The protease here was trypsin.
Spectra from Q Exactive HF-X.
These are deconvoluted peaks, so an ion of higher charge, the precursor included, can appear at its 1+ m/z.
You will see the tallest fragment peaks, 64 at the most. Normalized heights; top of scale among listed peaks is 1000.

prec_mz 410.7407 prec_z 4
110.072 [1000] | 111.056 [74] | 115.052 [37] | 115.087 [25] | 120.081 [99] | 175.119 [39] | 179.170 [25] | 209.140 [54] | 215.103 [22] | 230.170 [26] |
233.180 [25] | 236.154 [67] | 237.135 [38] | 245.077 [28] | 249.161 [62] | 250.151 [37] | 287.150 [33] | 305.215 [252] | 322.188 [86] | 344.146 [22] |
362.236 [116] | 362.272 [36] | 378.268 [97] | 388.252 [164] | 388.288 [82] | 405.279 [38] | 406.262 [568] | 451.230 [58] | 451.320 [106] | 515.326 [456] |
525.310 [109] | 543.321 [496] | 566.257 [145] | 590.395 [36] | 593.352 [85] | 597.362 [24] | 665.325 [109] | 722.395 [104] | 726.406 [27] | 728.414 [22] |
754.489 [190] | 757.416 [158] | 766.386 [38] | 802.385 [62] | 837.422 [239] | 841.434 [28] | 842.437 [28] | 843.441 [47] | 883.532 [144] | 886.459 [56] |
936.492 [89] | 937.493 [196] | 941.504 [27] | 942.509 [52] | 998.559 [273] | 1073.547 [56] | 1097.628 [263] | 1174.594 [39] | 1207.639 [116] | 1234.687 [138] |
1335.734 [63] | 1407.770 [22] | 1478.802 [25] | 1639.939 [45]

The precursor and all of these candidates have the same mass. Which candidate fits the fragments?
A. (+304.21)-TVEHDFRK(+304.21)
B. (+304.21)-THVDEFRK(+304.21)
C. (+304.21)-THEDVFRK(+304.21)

Choice B ((+304.21)-THVDEFRK(+304.21)). b and y ions that find a matching peak: 5 for A, 10 for B and 7 for C.

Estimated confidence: 99%
Annotation:
* 451.320 = y1
* 754.489 = y3
* 883.532 = y4
* 998.559 = y5
* 1097.628 = y6
* 1234.687 = y7
* 406.262 = b1
* 543.321 = b2
* 757.416 = b4
* 886.459 = b5
* 590.395 = y2-NH3
* 525.310 = b2-H2O
* 378.268 = a1
* 515.326 = a2
* 1639.939 = prec
* 209.140 = internal-HV-CO
* 215.103 = internal-VD
* 237.135 = internal-HV
* 245.077 = internal-DE
* 344.146 = internal-VDE
* 110.072 = immonium H
* 120.081 = immonium F
* 305.215 = whole tag